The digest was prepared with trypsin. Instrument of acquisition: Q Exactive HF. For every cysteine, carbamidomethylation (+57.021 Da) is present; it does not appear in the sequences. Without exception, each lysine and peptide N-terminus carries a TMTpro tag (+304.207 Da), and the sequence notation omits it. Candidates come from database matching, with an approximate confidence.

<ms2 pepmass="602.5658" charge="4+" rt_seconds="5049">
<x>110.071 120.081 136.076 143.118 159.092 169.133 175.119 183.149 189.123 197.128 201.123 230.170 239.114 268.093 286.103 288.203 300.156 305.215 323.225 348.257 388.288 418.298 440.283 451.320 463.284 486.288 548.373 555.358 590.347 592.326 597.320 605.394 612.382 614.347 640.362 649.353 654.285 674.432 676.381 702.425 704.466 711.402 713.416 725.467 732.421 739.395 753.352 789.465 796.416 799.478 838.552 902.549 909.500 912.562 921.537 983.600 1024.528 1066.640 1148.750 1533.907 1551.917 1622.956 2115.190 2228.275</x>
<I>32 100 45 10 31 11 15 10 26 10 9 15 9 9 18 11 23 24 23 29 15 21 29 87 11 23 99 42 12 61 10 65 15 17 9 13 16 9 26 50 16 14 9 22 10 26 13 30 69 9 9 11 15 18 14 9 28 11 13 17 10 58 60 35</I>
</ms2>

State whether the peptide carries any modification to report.
No modification to report.

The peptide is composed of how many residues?
Its length is 16 residues.

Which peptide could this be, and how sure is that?
GTEFGIDYNSWEVGPK
Certainty: almost certain
Could also be: nothing close

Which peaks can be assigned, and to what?
imm. F (120.081), imm. Y (136.076), imm. W (159.092), tag ion (305.215), y1 (451.320), b2 (463.284), y2 (548.373), b3 (592.326), y3 (605.394), y4 (704.466), a4 (711.402), b4 (739.395), b5 (796.416), b6 (909.500), b7 (1024.528)